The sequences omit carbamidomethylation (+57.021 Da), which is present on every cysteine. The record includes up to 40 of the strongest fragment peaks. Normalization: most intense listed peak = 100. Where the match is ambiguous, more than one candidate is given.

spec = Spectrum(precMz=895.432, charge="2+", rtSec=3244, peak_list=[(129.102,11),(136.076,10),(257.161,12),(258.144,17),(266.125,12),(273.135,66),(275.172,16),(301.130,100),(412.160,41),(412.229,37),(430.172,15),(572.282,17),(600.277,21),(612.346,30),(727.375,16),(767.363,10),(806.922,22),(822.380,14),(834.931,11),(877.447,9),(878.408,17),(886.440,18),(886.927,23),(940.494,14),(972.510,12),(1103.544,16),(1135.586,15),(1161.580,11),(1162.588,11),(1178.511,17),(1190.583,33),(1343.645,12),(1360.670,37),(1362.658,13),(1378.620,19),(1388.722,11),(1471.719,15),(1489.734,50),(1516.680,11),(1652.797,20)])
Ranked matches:
1. HYEGLSYNVDSLHQK | very high
Mods: none; Elemental formula: C79H116N22O26; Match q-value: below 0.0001; Protein: Disintegrin and metalloproteinase domain-containing protein 10 (ADAM10, O14672); Position in protein: 31-45; Taxon: Homo sapiens; Order not shown by the fragments: G4-L5, N8-V9, S11-L12
Assigned peaks: 129.102 is y1-H2O, 136.076 is Y immonium, 257.161 is y2-H2O, 258.144 is y2-NH3, 266.125 is internal HQ, 273.135 is a2, 275.172 is y2, 301.130 is b2, 412.160 is b3-H2O, 412.229 is y3, 430.172 is b3, 572.282 is a5, 600.277 is b5, 612.346 is y5, 727.375 is y6, 822.380 is b14^2+, 886.927 is precursor-NH3^2+, 940.494 is y8, 1103.544 is y9, 1178.511 is b10, 1190.583 is y10, 1343.645 is y12-NH3, 1360.670 is y12, 1378.620 is b12, 1471.719 is y13-H2O, 1489.734 is y13, 1652.797 is y14

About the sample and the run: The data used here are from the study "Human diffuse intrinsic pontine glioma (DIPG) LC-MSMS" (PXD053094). The origin of the sample is Homo sapiens. Sample conditions: material: anti-Flag immunoprecipitate from whole-cell lysate; extract: Flag affinity pull-down, SDS-PAGE gel bands. The digest was prepared with trypsin. Acquired on Q Exactive HF with HCD.